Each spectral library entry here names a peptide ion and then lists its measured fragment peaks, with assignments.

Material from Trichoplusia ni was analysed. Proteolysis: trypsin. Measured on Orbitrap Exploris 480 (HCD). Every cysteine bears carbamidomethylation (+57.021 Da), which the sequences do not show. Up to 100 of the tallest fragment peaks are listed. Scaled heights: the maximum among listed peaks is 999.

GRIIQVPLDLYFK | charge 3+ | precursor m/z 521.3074
120.081	91	immonium F
129.066	32	?
129.102	90	y1-H2O
130.086	46	y1-NH3
136.076	95	immonium Y
147.113	103	y1
183.113	16	?
183.149	172	internal PL-CO
185.165	85	?
197.103	39	b2-NH3
199.108	16	?
199.180	12	?
201.123	14	internal LD-CO
206.655	151	?
211.144	66	internal PL
213.159	23	?
214.130	52	b2
220.652	14	b4++
228.139	25	?
229.118	35	internal LD
229.165	18	?
233.679	12	?
240.134	12	?
242.150	12	internal IQ
248.160	14	?
249.159	19	?
262.170	64	?
270.182	15	?
270.684	114	?
276.170	33	b5-NH3++
277.155	22	y2-NH3
277.675	13	?
283.144	24	?
284.681	156	b5++
294.181	173	y2
299.219	20	a3
310.186	35	b3-NH3
311.213	18	?
311.705	57	?
320.218	35	?
326.171	306	internal PLD
327.213	78	b3
333.208	21	?
342.202	30	internal LDL
347.160	14	?
360.233	12	?
387.134	14	?
392.181	75	internal DLY
395.228	15	?
410.249	17	?
411.259	88	?
412.302	72	a4
423.269	18	b4-NH3
424.230	41	?
438.245	56	?
439.254	188	internal PLDL
439.315	20	?
440.297	337	b4
448.249	221	y7++
455.273	38	?
457.244	130	y3
457.324	198	?
473.239	16	?
477.269	14	?
489.233	26	?
494.344	16	?
505.265	15	internal LDLY
516.810	13	?
524.368	12	?
537.312	27	?
539.250	23	internal DLYF
539.368	13	?
540.361	171	a5
551.331	16	b5-NH3
554.340	14	?
568.356	999	b5
570.321	93	?
570.688	34	?
574.324	120	?
602.318	116	internal PLDLY
608.698	24	?
639.430	490	a6
650.401	16	b6-NH3
659.341	24	?
665.409	14	?
667.425	278	b6
685.355	239	y5
716.443	21	?
721.390	31	?
749.386	46	internal PLDLYF
767.400	17	?
798.352	13	?
798.440	183	y6
815.512	15	?
829.445	88	?
877.484	12	y7-H2O
895.492	591	y7
942.528	18	?
962.579	14	?
994.561	24	y8
Confidence in the match: high, 99%

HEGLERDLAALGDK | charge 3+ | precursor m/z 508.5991
125.524	61	?
129.096	106	?
129.102	999	y1-H2O
130.086	791	y1-NH3
130.146	58	?
138.066	152	?
139.241	55	?
141.695	58	?
141.720	67	?
147.113	911	y1
150.887	60	?
158.556	51	?
166.061	74	?
185.128	72	internal LA
192.075	56	?
192.141	69	?
209.092	67	?
209.103	83	?
221.103	100	?
226.119	157	?
239.114	521	a2
244.129	58	y2-H2O
249.098	304	b2-H2O
250.083	65	?
262.139	376	y2
267.108	763	b2
319.161	566	y3
324.131	62	b3
361.682	72	b6++
370.687	71	?
372.166	93	?
419.195	167	b7++
419.697	288	?
432.245	169	y4
437.214	62	b4
466.218	65	?
471.235	162	?
475.739	172	b8++
479.767	65	y9++
496.592	93	?
497.259	84	?
503.282	216	y5
511.256	657	b9++
532.775	101	?
538.265	62	b10-NH3++
546.775	897	b10++
574.320	90	y6
589.818	60	?
594.254	62	?
603.319	75	b11++
603.821	105	b11++ 13C
629.343	898	y12++
632.328	91	?
637.816	62	?
643.497	57	?
684.860	137	y13-H2O++
685.361	186	y13-H2O++ 13C
685.854	69	?
687.412	59	?
689.340	378	b13++
689.928	93	?
693.865	850	y13++
698.851	84	?
755.406	100	?
798.447	71	?
826.442	192	?
884.444	87	?
938.616	61	?
939.522	86	?
955.485	186	?
997.553	67	?
1021.511	77	b9
1064.551	85	a10
1068.568	104	?
1092.542	250	b10
1111.569	320	?
1125.594	122	?
1240.611	321	?
Confidence in the match: high, 99%

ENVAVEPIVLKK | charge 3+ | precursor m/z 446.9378
120.081	999	?
127.087	37	?
129.102	520	y1-H2O
130.086	254	y1-NH3
136.076	482	?
143.118	275	?
145.097	37	?
147.044	46	?
147.113	318	y1
171.113	221	?
181.061	65	?
183.149	139	?
185.165	30	?
186.123	31	?
198.087	32	?
199.071	47	?
201.123	145	?
203.120	57	?
209.056	41	?
209.092	31	?
211.144	101	?
216.098	31	a2
218.150	35	?
226.082	128	b2-H2O
229.118	100	?
242.118	112	?
242.185	80	?
244.092	120	b2
257.197	35	y2-H2O
260.196	88	?
272.124	35	?
275.208	112	y2
280.129	173	?
297.156	114	?
308.124	33	?
310.212	126	internal PIV
311.671	31	?
325.150	126	b3-H2O
333.192	39	?
343.162	46	b3
349.252	224	y6++
350.681	34	?
351.167	42	?
359.156	35	?
378.179	62	?
379.161	40	?
383.276	54	?
385.204	51	?
388.291	105	y3
393.250	36	?
396.188	70	b4-H2O
397.210	30	internal AVEP
399.706	30	?
403.596	49	?
404.767	186	y7-H2O++
414.196	50	b4
416.287	34	?
417.208	36	?
421.243	43	?
423.296	45	internal PIVL
427.740	64	?
452.297	106	?
469.572	38	?
470.308	287	?
477.248	30	?
483.229	159	?
487.360	204	y4
489.293	64	?
491.293	231	?
494.240	38	?
513.268	34	b5
515.355	32	?
526.272	59	?
541.382	199	?
554.267	147	?
569.375	260	?
595.284	31	?
600.445	77	y5
622.334	299	?
625.303	46	?
625.802	67	?
642.311	42	b6
681.304	75	?
688.452	31	?
697.497	465	y6
701.337	57	?
703.356	35	?
703.854	54	?
704.349	69	?
706.354	38	?
716.447	89	?
717.421	50	?
769.402	258	?
793.414	186	?
808.531	66	y7-H2O
826.539	121	y7
854.472	35	?
911.476	72	?
925.605	47	y8
996.643	37	y9
Confidence in the match: high, 99%

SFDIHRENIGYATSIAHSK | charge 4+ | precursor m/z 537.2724
120.081	999	immonium F
129.102	201	y1-H2O
130.087	124	y1-NH3
131.081	307	?
136.076	422	immonium Y
147.112	181	y1
159.077	158	?
161.092	52	internal TS-CO
165.102	149	?
169.097	45	?
171.076	73	internal TS-H2O
173.129	105	internal SI-CO
177.102	60	y3-H2O++
189.087	85	internal TS
201.123	130	internal SI
207.113	270	a2
209.103	150	internal AH
215.619	52	?
224.139	68	?
225.098	77	internal HS
234.144	93	y2
235.107	90	b2
262.140	110	?
276.135	106	?
284.124	50	?
322.188	60	internal IAH
333.177	64	?
337.223	47	?
350.134	114	b3
367.151	135	?
371.204	134	y3
395.146	51	?
409.221	51	internal SIAH
420.240	49	?
430.228	209	?
438.188	86	?
439.582	47	?
442.240	282	y4
473.260	68	?
482.595	47	?
484.306	127	?
487.263	57	?
488.229	89	?
500.234	173	b8++
505.026	87	?
517.263	76	?
542.778	46	?
543.281	67	?
554.287	44	?
555.326	144	y5
556.777	81	b9++
575.325	68	?
583.320	77	?
585.287	405	b10++
588.336	73	?
591.802	125	?
596.276	54	?
604.292	77	?
618.936	43	?
623.851	72	?
626.822	45	?
628.324	67	?
642.357	223	y6
643.852	141	?
652.825	114	?
653.326	129	?
666.820	304	b11++
668.023	57	?
674.023	54	?
680.026	430	?
683.360	67	?
684.865	65	?
702.340	101	b12++
702.842	132	b12++ 13C
705.346	53	?
713.881	48	?
743.401	94	y7
743.856	102	b13-H2O++
752.052	313	?
752.397	66	?
763.406	44	?
764.403	46	?
765.368	66	?
780.449	55	?
789.063	117	?
794.738	111	?
799.396	73	?
809.418	53	?
814.443	85	y8
836.416	48	?
842.437	54	y15++
851.435	53	?
903.956	53	?
912.958	58	?
935.470	47	?
946.478	47	?
1003.521	51	?
1054.522	55	?
1118.543	51	?
1169.567	102	b10
Confidence in the match: high, 99%

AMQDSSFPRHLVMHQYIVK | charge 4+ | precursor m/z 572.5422
120.081	42	immonium F
127.087	599	?
129.102	193	y1-H2O
130.050	58	?
130.086	120	y1-NH3
136.076	39	immonium Y
147.113	228	y1
149.074	30	?
157.060	28	?
175.071	278	?
175.090	422	a2
185.055	143	?
201.123	132	?
203.066	194	?
203.084	81	b2
227.066	31	?
228.097	42	?
229.118	52	?
244.093	45	?
246.181	189	y2
258.109	42	?
260.106	23	?
282.072	22	?
300.082	328	?
318.093	427	?
344.145	25	?
345.213	36	?
345.249	85	?
346.216	41	?
371.192	91	?
394.226	23	y6++
403.182	73	?
414.763	24	?
431.177	36	?
447.293	52	?
458.333	71	?
469.708	31	?
470.260	119	?
479.238	25	?
507.621	22	y12+++
515.917	51	?
516.250	71	?
517.768	43	?
518.019	21	?
522.329	43	y4
526.251	49	?
529.371	89	?
545.969	21	?
546.360	24	?
556.979	23	?
561.271	41	?
569.328	25	?
570.270	23	?
570.604	41	?
576.288	21	?
598.967	26	?
599.302	46	?
600.407	210	?
607.966	26	?
614.667	32	y15+++
638.343	22	?
641.321	24	?
650.384	31	y5
653.007	52	y16+++
653.341	93	y16+++ 13C
660.836	21	?
682.104	21	?
684.346	32	?
686.614	22	?
688.280	28	?
689.692	87	?
690.022	257	?
695.694	25	y17+++
695.842	23	?
698.371	31	?
709.838	39	?
715.435	999	?
718.348	57	?
742.368	40	?
760.931	69	y12++
768.900	21	?
773.865	78	?
782.376	22	?
787.448	55	y6
799.882	40	?
800.380	45	?
828.519	282	?
855.398	67	?
856.412	48	?
877.981	26	y14++
906.458	22	?
911.939	46	?
918.486	70	y7
921.496	71	y15++
938.408	38	?
943.546	325	?
961.474	22	?
979.009	39	y16++
1017.555	32	y8
1040.554	29	?
Confidence in the match: high, 99%